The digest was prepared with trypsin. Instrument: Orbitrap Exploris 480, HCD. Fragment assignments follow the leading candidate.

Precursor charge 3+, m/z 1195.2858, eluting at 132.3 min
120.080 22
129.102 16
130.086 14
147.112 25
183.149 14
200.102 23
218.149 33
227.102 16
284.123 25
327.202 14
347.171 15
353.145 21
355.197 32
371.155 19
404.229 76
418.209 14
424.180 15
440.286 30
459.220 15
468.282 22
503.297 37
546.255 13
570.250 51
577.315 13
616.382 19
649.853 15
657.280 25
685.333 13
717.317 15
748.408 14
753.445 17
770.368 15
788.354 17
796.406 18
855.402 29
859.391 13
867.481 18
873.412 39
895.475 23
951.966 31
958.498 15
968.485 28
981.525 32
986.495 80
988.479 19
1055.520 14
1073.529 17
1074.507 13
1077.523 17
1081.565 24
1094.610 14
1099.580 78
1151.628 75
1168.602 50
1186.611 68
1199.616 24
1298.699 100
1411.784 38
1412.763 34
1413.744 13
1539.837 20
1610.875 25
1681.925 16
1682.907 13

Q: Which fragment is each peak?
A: 120.08 = immonium F; 129.10 = y1-H2O; 130.09 = y1-NH3; 147.11 = y1; 183.15 = a2; 200.10 = internal AQ; 218.15 = y2; 227.10 = internal PE; 284.12 = internal PEG; 327.20 = a4; 347.17 = internal AQF; 355.20 = b4; 371.16 = internal SPEG; 404.23 = y3; 418.21 = internal AQFA; 440.29 = a5; 468.28 = b5; 503.30 = y4; 570.25 = internal PEGSAQ; 616.38 = y5; 649.85 = y11²⁺; 685.33 = b7; 753.45 = y6; 855.40 = b9-H2O; 867.48 = y7; 873.41 = b9; 958.50 = a10; 968.49 = b10-H2O; 981.53 = y8; 986.50 = b10; 1081.57 = b11-H2O; 1094.61 = y9; 1099.58 = b11; 1151.63 = y10; 1168.60 = b12-H2O; 1186.61 = b12; 1199.62 = y22²⁺; 1298.70 = y11; 1411.78 = y12; 1539.84 = y13; 1610.88 = y14; 1681.93 = y15

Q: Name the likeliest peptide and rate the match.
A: LPSGIGC[Carbamidomethyl]STILSPEGSAQFAAQIFGLNNHLVWAK
Est. probability: 98%

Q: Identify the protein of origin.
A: Bifunctional phosphoribosylaminoimidazole carboxylase/phosphoribosylaminoimidazole succinocarboxamide synthetase (Paics, Q9DCL9), residues 368 to 401.

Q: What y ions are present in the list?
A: y1, y2, y3, y4, y5, y6, y7, y8, y9, y10, y11, y12, y13, y14, y15 and y22.